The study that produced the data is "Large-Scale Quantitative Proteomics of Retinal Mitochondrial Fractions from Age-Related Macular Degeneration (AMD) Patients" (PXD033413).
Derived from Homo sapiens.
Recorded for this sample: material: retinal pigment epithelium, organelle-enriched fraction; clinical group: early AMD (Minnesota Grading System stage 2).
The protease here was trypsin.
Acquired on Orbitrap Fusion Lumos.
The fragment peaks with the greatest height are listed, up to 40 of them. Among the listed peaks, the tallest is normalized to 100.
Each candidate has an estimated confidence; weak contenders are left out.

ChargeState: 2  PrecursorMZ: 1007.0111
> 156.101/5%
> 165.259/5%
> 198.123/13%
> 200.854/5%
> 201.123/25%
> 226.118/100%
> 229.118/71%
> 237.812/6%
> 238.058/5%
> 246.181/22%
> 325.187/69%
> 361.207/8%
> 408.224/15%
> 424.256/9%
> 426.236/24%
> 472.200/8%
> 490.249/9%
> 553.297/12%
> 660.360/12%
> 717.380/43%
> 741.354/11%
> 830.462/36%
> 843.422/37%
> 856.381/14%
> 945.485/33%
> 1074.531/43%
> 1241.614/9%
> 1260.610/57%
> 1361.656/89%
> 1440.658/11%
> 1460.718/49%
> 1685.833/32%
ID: VEVPQVTWEDIGGLEDVK [very high]
Elemental formula: C90H141N21O31 | Calculated mass: 2012.0102 Da | Intensity explained: 91% | Backbone bonds with an ion: 13 of 17 | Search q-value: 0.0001 | Observed mass: 2012.008 Da | Peptide ends: one end was not made by the enzyme | Order not fixed by the main ion series: V1-E2, P4-Q5, G13-L14, V17-K18
Fragment assignments: 246.181 y2, 361.207 y3, 490.249 y4, 660.360 y6, 717.380 y7, 830.462 y8, 945.485 y9, 1074.531 y10, 1260.610 y11, 1361.656 y12, 1460.718 y13, 1685.833 y15, 843.422 y15^2, 229.118 b2, 553.297 b5, 201.123 a2, 198.123 int. PQ-CO, 226.118 int. PQ, 325.187 int. VPQ, 424.256 int. VPQV, 426.236 int. PQVT, 741.354 int. PQVTWE